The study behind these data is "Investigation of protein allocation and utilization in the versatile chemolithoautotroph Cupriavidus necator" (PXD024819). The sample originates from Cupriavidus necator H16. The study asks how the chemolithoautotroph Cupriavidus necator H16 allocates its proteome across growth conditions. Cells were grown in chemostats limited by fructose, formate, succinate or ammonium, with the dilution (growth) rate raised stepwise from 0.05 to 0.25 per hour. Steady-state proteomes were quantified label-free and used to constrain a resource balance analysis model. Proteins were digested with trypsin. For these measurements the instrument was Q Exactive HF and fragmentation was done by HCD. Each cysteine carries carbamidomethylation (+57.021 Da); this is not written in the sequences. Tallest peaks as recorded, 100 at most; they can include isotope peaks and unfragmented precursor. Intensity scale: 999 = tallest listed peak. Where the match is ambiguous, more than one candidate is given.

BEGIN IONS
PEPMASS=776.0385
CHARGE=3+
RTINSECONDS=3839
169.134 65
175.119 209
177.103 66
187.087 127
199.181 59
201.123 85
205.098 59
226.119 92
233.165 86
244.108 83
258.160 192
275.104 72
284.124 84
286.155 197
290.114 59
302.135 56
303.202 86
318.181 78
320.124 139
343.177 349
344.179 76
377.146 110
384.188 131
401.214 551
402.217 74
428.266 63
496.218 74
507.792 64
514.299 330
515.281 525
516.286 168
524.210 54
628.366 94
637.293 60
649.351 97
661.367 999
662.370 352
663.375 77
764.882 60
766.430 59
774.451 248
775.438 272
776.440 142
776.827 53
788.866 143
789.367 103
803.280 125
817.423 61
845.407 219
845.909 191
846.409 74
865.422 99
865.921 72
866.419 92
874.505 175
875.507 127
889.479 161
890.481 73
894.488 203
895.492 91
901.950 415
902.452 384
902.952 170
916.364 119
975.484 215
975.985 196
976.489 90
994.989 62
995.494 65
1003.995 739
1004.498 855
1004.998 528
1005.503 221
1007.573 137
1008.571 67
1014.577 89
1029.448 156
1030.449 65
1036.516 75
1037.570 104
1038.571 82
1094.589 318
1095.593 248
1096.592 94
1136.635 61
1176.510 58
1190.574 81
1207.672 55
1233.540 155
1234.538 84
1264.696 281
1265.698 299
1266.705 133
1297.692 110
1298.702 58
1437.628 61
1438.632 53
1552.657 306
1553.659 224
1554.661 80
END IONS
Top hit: DGFGFLIRDDGEDDIFLPER
Confidence in the match: 99%
Precursor error: +1.0 ppm; Bonds covered: 12 of 19
Peak assignments: 175.119 -> y1, 177.103 -> int GF-CO, 205.098 -> int GF, 318.181 -> int GFL, 320.124 -> b3, 377.146 -> b4, 384.188 -> y3-NH3, 401.214 -> y3, 402.217 -> y3 13C, 496.218 -> a5, 514.299 -> y4, 524.210 -> b5, 637.293 -> b6, 661.367 -> y5, 662.370 -> y5 13C, 663.375 -> y5 13C2, 788.866 -> y13++, 789.367 -> y13++ 13C, 845.407 -> y14++, 845.909 -> y14++ 13C, 846.409 -> y14++ 13C2, 889.479 -> y7, 890.481 -> y7 13C, 901.950 -> y15++, 902.452 -> y15++ 13C, 902.952 -> y15++ 13C2, 975.484 -> y16++, 975.985 -> y16++ 13C, 976.489 -> y16++ 13C2, 994.989 -> y17-H2O++, 995.494 -> y17-H2O++ 13C, 1003.995 -> y17++, 1004.498 -> y17++ 13C, 1004.998 -> y17++ 13C2, 1005.503 -> y17++ 13C3, 1190.574 -> y10, 1437.628 -> b13, 1438.632 -> b13 13C, 1552.657 -> b14, 1553.659 -> b14 13C, 1554.661 -> b14 13C2